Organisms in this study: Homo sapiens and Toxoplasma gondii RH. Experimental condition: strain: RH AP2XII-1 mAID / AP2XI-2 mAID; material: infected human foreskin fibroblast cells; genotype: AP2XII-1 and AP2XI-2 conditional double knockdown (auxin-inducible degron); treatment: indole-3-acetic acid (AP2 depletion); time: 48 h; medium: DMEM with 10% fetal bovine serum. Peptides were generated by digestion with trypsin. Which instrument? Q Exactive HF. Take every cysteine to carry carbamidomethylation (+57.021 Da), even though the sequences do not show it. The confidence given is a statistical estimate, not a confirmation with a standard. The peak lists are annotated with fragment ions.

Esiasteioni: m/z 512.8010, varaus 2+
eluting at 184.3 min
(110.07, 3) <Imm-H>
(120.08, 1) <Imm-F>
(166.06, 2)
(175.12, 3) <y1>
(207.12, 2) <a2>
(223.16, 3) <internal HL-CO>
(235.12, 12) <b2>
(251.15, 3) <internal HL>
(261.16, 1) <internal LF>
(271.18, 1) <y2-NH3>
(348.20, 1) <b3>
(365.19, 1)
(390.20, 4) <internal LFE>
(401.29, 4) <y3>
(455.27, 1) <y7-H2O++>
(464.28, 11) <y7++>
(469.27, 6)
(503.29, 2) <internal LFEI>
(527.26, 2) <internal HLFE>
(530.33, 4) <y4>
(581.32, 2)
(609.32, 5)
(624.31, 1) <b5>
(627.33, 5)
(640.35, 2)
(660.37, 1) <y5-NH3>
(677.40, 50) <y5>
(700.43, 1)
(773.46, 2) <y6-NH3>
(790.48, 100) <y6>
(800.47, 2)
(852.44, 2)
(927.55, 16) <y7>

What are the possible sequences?
PHLFEILR
Probability correct: 0.99

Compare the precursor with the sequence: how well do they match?
The calculated m/z comes out at 512.8006, for an error of +0.9 ppm.

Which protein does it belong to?
Elongation of fatty acids protein (BN1205_044040, B9Q055, Toxoplasma gondii), residues 114 to 121.